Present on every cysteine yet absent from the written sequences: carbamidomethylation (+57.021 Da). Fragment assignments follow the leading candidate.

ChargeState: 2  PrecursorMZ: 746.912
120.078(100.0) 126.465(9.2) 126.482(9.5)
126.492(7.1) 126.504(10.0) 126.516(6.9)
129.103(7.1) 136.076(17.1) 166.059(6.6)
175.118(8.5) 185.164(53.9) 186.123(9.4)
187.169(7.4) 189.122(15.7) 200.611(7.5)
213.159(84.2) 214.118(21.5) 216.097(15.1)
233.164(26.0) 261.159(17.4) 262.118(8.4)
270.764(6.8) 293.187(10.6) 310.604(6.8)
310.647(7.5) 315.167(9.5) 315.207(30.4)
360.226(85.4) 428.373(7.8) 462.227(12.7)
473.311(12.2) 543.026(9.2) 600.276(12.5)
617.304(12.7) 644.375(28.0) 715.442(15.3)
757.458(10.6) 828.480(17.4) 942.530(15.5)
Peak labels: y2+ = 189.122 | b2+ = 213.159 | b3+ = 360.226 | b4+ = 473.311 | b7+ = 644.375 | b8+ = 757.458 | b10+ = 942.530 | a2+ = 185.164 | int. NV-CO = 186.123 | int. NV = 214.118 | int. TN = 216.097 | int. LF-CO = 233.164 | int. LF = 261.159 | int. NF = 262.118 | int. TNV = 315.167 | immonium F = 120.078
Proposed sequence: VLFIGGGIANFTNVA
Estimated probability: 99%
Modifications: none
Formula: C70H109N17O19
Monoisotopic mass: 1491.8086 Da
Intensity explained: 68%
Bond coverage: 7 of 14
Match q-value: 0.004
Taxon: Sordaria macrospora
Order taken from the database: V1-L2, A9-N10, F11-N13, V14-A15

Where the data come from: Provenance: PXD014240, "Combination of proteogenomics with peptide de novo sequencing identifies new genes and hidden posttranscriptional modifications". Species sampled: Sordaria macrospora. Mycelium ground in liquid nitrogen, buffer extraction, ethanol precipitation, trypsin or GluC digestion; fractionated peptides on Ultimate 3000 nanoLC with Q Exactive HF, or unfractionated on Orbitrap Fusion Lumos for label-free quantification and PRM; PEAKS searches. Protease used: trypsin.